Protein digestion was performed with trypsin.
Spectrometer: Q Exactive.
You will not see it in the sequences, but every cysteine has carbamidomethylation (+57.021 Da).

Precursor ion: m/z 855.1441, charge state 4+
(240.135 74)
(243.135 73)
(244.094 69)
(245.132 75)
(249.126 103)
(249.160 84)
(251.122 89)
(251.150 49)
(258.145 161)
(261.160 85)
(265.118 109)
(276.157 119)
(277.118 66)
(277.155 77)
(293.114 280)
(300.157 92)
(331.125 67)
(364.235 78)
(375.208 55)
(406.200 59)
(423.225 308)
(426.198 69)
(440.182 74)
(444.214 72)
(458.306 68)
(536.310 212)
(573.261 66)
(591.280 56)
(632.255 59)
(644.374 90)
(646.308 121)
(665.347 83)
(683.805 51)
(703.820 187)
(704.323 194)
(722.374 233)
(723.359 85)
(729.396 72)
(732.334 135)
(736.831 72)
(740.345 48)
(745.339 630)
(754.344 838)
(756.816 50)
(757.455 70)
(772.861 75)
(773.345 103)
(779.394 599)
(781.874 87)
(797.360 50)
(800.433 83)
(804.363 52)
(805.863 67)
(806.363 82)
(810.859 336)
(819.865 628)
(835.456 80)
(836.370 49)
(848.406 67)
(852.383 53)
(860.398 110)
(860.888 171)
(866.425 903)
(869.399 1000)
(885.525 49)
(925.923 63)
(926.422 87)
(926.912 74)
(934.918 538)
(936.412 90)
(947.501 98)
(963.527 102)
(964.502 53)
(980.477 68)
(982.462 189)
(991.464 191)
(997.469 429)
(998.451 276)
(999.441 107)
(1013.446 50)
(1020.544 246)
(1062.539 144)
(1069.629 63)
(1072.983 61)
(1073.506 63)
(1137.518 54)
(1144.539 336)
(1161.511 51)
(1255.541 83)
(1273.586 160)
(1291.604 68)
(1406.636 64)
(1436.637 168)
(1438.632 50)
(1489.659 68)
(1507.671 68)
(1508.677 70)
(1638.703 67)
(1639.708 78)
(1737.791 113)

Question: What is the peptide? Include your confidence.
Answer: LIHLHDAFDNDDTMVMIYEFMSGGELFEK
Conf.: 0.99

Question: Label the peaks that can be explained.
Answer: 243.135 internal-EL | 244.094 internal-GGE | 245.132 internal-MI | 249.160 internal-IY-CO | 251.150 internal-IH | 258.145 y2-H2O | 261.160 internal-LF | 265.118 internal-YE-CO | 276.157 y2 | 277.118 internal-EF | 277.155 internal-IY | 293.114 internal-YE | 300.157 internal-GEL | 331.125 internal-SGGE | 364.235 b3 | 406.200 y3-NH3 | 423.225 y3 | 440.182 internal-YEF | 536.310 y4 | 646.308 b11²⁺ | 665.347 y5 | 703.820 b12²⁺ | 704.323 b12²⁺ isotope | 722.374 y6 | 729.396 b6 | 745.339 b13-H2O²⁺ | 754.344 b13²⁺ | 779.394 y7 | 800.433 b7 | 810.859 b14-H2O²⁺ | 819.865 b14²⁺ | 848.406 y8-H2O | 860.398 b15-H2O²⁺ | 860.888 b15-NH3²⁺ | 866.425 y8 | 869.399 b15²⁺ | 925.923 b16-H2O²⁺ | 926.422 b16-H2O²⁺ isotope | 934.918 b16²⁺ | 947.501 b8 | 982.462 b17-H2O²⁺ | 991.464 b17²⁺ | 997.469 y9 | 1062.539 b9 | 1072.983 b18²⁺ | 1137.518 b19²⁺ | 1144.539 y10 | 1273.586 y11 | 1291.604 b11 | 1406.636 b12 | 1436.637 y12 | 1489.659 b13-H2O | 1507.671 b13 | 1508.677 b13 isotope | 1638.703 b14 | 1639.708 b14 isotope | 1737.791 b15

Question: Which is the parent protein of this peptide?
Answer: non-specific serine/threonine protein kinase (M514_06799, A0A085NKK4), residues 5969 to 5997 (not unique: other genes encoding it, 1).

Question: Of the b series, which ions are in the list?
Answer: b3, b6, b7, b8, b9, b11, b12, b13, b14, b15, b16, b17, b18 and b19.

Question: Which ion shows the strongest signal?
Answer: m/z 869.399 is assigned as b15²⁺, that is, the first 15 residues (LIHLHDAFDNDDTMV), charge 2+.

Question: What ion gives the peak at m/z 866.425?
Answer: At m/z 866.425 the ion is y8, which denotes the last 8 residues (SGGELFEK), charge 1+.